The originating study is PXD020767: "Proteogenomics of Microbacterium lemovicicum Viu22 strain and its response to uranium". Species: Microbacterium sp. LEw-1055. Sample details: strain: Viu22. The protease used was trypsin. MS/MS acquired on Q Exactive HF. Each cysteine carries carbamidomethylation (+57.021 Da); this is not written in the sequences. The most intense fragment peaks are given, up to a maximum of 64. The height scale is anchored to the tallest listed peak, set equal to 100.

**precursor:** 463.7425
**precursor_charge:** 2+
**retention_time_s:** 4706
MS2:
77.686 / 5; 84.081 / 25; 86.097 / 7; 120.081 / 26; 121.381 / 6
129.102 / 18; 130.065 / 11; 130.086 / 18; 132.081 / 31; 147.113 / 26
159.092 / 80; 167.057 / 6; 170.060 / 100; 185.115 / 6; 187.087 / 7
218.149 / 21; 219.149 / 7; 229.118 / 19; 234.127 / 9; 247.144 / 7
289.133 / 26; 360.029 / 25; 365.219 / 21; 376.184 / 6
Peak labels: y1 +K 147.113; y2 +A 218.149; y3 +F 365.219; y1-H2O 129.102; y1-NH3 130.086; int. FVE 376.184; immonium K-NH3 84.081; immonium F 120.081; immonium W 159.092
Possible sequences:
* WFVEFAK | 98%
Mods: none | Theoretical neutral mass: 925.4698 Da | Intensity explained: 47% | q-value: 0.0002 | Observed mass: 925.470 Da | Stretches of unproven order: W1-E4